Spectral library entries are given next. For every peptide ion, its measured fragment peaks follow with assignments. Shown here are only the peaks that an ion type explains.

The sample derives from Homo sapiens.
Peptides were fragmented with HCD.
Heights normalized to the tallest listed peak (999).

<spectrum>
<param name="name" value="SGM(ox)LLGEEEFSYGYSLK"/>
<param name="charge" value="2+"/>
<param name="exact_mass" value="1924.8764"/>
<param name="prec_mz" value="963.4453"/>
<x>129.102 147.112 205.064 228.097 259.092 260.197 292.096 316.113 341.181 347.228 374.210 377.184 387.168 405.179 454.264 490.269 510.290 511.287 518.262 567.312 730.373 817.409 1093.520 1222.565 1408.624 1521.711</x>
<h>61 96 52 57 50 100 999 49 52 169 51 194 57 376 144 127 92 58 64 313 156 175 131 112 564 144</h>
<annotation>"y1-H2O+" "y1+" "internal-GM(ox)" "b3-CH4SO+" "internal-EE" "y2+" "b3+" "internal-GEE" "b4-CH4SO+" "y3+" "internal-M(ox)LL" "a4+" "b4-H2O+" "b4+" "b5-CH4SO+" "a5+" "y4+" "b6-CH4SO+" "b5+" "y5+" "y6+" "y7+" "y9+" "y10+" "y12+" "y13+"</annotation>
</spectrum>
Confidence: high, 99%

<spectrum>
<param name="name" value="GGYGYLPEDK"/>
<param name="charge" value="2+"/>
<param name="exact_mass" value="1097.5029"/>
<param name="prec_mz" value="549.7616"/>
<x>129.103 136.076 147.114 193.098 199.109 221.093 227.104 244.131 260.104 262.141 278.115 307.142 335.136 342.131 373.173 384.156 391.185 455.214 488.237 601.322 764.386 821.408</x>
<h>44 999 46 93 26 83 50 27 24 241 54 39 80 145 49 57 37 29 872 232 124 423</h>
<annotation>"y1-H2O+" "imm(Y)" "y1+" "internal-GY-CO" "internal-PE-CO" "internal-GY" "internal-PE" "y2-H2O+" "b3-H2O+" "y2+" "b3+" "a4+" "b4+" "internal-PED" "y3-H2O+" "internal-YGY" "y3+" "internal-LPED" "y4+" "y5+" "y6+" "y7+"</annotation>
</spectrum>
Confidence: high, 99%